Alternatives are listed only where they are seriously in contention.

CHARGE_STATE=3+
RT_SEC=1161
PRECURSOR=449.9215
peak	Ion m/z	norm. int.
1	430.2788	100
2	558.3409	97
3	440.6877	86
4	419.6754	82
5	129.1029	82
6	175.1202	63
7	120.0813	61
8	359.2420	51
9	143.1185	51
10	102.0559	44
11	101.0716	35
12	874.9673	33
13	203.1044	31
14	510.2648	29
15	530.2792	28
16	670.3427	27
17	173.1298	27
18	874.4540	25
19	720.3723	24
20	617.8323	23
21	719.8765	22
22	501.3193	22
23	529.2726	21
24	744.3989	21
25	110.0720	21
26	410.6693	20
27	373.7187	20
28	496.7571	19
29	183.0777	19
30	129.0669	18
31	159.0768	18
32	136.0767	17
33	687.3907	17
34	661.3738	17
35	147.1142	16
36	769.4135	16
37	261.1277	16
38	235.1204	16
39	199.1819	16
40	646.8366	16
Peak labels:
175.1202 → y1 +R
359.2420 → y3 +AL
430.2788 → y4 +A
501.3193 → y5 +A
558.3409 → y6 +G
687.3907 → y7 +E
744.3989 → y8 +G
617.8323 → y13(2+)
661.3738 → b7
670.3427 → y7-17
874.4540 → y9-17
102.0559 → E immonium
120.0813 → F immonium
Suggested sequence: IKGTGFGEGAAALR
Reliability: confident, 99%
Precursor mass error: +8.9 ppm
Matched intensity: 42%
Measured neutral mass: 1346.743 Da
Order not fixed by the main ion series: K2-F6, A12-L13

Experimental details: Sample details: material: cells; genotype: wild type; treatment: electron donor: methanol; dose: 20 mM; medium: sulfate basal medium with cobalt and vitamin B12; time: mid-exponential phase. The digestion used trypsin. Data were collected with HCD fragmentation on Orbitrap Exploris 480.